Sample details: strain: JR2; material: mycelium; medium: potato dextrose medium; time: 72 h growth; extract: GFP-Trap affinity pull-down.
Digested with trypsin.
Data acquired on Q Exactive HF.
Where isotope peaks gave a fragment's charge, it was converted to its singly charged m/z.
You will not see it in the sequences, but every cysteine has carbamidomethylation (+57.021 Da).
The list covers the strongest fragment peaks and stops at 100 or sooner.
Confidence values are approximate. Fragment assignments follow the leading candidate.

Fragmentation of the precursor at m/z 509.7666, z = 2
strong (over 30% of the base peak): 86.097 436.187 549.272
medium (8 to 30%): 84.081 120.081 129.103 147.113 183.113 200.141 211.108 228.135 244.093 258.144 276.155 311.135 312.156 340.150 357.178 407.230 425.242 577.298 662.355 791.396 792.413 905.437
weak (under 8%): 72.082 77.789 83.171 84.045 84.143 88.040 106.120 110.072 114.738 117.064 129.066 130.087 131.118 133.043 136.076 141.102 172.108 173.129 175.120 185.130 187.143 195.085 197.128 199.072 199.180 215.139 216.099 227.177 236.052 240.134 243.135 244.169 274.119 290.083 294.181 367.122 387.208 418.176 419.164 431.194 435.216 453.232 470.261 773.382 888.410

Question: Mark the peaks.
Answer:
147.113  y1 +K
276.155  y2 +E
436.187  y3 +C
549.272  y4 +L
662.355  y5 +L
791.396  y6 +E
905.437  y7 +N
228.135  b2 +LN
357.178  b3 +E
470.261  b4 +L
129.103  y1-H2O
130.087  y1-NH3
258.144  y2-H2O
418.176  y3-H2O
419.164  y3-NH3
773.382  y6-H2O
888.410  y7-NH3
211.108  b2-NH3
340.150  b3-NH3
200.141  a2
199.180  int(LL-CO)
215.139  int(EL-CO)
216.099  int(NE-CO)
227.177  int(LL)
243.135  int(EL)
244.093  int(NE)
290.083  int(CE)
387.208  int(LLC)
84.045  Imm-E-H2O
84.081  Imm-K-NH3
86.097  Imm-L/I
133.043  Imm-C(cam)

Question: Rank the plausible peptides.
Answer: LNELLCEK, probability 0.99

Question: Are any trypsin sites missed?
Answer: No site was missed.

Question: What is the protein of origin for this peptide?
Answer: Adenylosuccinate lyase (BJF96_g2823, A0AA44WLV3), residues 220 to 227 (not unique: other genes encoding it, 1).